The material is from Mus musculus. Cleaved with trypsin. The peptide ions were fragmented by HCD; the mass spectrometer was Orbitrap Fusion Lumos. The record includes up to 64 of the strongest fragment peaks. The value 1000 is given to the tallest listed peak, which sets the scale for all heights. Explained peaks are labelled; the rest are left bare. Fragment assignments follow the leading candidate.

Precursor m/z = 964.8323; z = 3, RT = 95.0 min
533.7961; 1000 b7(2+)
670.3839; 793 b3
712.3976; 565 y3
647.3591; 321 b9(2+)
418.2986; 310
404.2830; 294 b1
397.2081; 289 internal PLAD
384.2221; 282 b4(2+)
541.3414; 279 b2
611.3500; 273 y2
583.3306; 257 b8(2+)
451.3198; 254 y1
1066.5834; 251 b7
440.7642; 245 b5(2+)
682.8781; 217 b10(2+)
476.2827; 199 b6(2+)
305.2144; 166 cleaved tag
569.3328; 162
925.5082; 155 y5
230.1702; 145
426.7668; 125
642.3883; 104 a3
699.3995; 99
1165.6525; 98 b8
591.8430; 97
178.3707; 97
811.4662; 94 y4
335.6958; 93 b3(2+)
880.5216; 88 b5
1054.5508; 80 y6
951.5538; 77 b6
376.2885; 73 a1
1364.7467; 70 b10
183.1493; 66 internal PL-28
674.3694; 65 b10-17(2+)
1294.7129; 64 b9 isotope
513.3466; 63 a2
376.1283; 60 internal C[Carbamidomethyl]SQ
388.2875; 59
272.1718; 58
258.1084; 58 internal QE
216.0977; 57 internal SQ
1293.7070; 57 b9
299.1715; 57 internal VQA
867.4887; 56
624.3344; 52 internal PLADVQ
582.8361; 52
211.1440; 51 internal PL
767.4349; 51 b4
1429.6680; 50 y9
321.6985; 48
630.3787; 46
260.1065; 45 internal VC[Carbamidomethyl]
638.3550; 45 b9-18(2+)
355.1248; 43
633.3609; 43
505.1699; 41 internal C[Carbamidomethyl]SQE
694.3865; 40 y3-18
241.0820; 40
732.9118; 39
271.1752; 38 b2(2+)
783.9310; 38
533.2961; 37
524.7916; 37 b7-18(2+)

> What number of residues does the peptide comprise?
Residue count: 20.

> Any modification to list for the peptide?
Yes. Present: a TMTpro tag on the N-terminus, carbamidomethylation on C12, carbamidomethylation on C19 and a TMTpro tag on K20.

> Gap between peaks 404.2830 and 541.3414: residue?
The gap is 137.0584, which matches histidine (H), residue mass 137.0589.

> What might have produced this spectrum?
[TMTpro]-VHEPLADVQAVC[Carbamidomethyl]SQENVTC[Carbamidomethyl]K[TMTpro] - 0.99

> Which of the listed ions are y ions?
y1, y2, y3, y4, y5, y6 and y9.

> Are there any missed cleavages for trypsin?
None present.

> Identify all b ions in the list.
b1, b2, b3, b4, b5, b6, b7, b8, b9 and b10.

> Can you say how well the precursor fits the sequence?
The calculated m/z equals 964.8328; accordingly, the error equals -0.5 ppm.